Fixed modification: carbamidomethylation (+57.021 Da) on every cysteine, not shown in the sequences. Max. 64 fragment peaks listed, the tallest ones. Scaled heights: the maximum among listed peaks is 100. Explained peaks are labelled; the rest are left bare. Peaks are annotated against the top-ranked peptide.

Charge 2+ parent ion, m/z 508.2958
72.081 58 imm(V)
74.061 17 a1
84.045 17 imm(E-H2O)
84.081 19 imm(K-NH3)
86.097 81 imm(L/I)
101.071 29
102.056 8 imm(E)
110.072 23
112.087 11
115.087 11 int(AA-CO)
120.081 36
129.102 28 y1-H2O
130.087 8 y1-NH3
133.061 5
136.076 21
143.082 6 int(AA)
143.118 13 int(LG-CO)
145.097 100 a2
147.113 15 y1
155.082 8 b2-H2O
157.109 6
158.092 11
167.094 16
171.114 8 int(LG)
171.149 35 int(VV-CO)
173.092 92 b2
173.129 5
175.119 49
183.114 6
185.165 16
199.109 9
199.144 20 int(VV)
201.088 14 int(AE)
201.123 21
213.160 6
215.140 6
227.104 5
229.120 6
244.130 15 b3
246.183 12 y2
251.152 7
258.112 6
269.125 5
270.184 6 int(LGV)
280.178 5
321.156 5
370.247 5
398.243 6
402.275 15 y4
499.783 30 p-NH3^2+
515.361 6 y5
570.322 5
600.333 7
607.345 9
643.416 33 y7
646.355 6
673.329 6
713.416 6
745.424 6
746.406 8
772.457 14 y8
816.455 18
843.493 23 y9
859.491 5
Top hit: TAAEGALGVVK (confidence 0.99)
Chemical formula: C44H78N12O15
Calculated mass: 1014.5710 Da
Measured neutral mass: 1014.577 Da

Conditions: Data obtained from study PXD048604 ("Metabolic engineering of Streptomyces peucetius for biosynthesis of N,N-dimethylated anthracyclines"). The sample under study is from Streptomyces peucetius subsp. caesius. The proteins were cleaved with trypsin. The peptide ions were fragmented by HCD; the mass spectrometer was Q Exactive HF.